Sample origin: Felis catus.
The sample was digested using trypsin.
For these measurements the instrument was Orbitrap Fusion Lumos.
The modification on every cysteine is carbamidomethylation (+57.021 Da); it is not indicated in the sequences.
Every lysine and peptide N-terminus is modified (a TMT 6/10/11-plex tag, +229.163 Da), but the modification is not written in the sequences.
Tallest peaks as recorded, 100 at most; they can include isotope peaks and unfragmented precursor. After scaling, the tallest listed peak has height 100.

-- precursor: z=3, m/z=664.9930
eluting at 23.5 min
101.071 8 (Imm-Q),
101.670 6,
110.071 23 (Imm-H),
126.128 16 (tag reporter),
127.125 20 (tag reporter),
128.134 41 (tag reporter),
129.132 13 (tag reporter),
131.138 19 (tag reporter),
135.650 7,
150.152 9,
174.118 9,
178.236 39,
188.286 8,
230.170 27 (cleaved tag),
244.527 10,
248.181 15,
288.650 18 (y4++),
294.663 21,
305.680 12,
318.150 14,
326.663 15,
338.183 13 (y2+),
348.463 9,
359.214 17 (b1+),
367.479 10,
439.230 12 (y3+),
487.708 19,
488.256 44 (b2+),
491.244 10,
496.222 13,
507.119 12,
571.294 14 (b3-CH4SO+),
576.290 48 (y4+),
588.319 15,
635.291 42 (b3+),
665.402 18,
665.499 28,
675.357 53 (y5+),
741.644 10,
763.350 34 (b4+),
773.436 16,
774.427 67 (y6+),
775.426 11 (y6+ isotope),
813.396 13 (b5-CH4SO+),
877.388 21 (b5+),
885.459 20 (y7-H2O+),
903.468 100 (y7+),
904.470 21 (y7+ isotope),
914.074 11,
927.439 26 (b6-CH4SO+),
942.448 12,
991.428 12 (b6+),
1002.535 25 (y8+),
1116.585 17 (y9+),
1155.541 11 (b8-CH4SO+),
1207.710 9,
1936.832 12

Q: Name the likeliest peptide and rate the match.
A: EEM(ox)QNNVEVVHTYR
Conf.: 99%
Could also be: none

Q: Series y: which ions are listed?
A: y2, y3, y4, y5, y6, y7, y8 and y9.

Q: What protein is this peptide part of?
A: N-myc downstream-regulated gene 1 protein (NDRG1, A0ABI7WCY6), residues 248 to 261.

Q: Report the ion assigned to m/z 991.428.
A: mz=991.428; ion=b6+; description=the first 6 residues (EEMQNN), charge 1+

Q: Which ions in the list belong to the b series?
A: b1, b2, b3, b4, b5 and b6.